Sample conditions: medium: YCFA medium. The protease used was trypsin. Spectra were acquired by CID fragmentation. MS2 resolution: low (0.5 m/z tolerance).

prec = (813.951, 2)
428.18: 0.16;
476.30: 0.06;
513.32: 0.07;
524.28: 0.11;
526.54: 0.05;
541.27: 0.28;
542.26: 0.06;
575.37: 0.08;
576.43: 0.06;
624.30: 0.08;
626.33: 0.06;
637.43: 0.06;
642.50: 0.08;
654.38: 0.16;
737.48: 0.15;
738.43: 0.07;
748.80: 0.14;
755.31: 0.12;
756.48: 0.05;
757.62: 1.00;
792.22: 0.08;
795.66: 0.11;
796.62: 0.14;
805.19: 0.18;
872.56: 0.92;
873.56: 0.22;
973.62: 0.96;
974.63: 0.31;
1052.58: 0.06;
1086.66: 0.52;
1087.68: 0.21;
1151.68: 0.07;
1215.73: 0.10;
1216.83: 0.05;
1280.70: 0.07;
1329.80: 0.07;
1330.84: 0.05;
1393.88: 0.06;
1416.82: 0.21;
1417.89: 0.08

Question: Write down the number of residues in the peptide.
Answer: 15 residues.

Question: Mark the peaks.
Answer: {"476.30": "y_4", "575.37": "y_5 +V", "872.56": "y_8 +PSI", "973.62": "y_9 +T", "1086.66": "y_10 +I", "1215.73": "y_11 +E", "1329.80": "y_12 +N", "1416.82": "y_13 +S", "757.62": "y_14++ +P", "541.27": "b_5", "654.38": "b_6 +I", "755.31": "b_7 +T", "1052.58": "b_10 +PSI", "1151.68": "b_11 +V", "1280.70": "b_12 +E", "1393.88": "b_13 +L", "524.28": "b_5-NH3", "637.43": "b_6-NH3", "737.48": "b_7-H2O", "513.32": "a_5", "626.33": "a_6", "805.19": "parent-H2O++", "542.26": "b_5 isotope", "756.48": "b_7 isotope", "873.56": "y_8 isotope", "974.63": "y_9 isotope", "1087.68": "y_10 isotope", "1216.83": "y_11 isotope", "1330.84": "y_12 isotope", "1417.89": "y_13 isotope"}

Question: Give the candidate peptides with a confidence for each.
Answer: IPSNEITPSIVELSK - high, 99%

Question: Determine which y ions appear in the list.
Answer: y4, y5, y8, y9, y10, y11, y12, y13 and y14.

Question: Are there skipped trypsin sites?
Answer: No missed sites.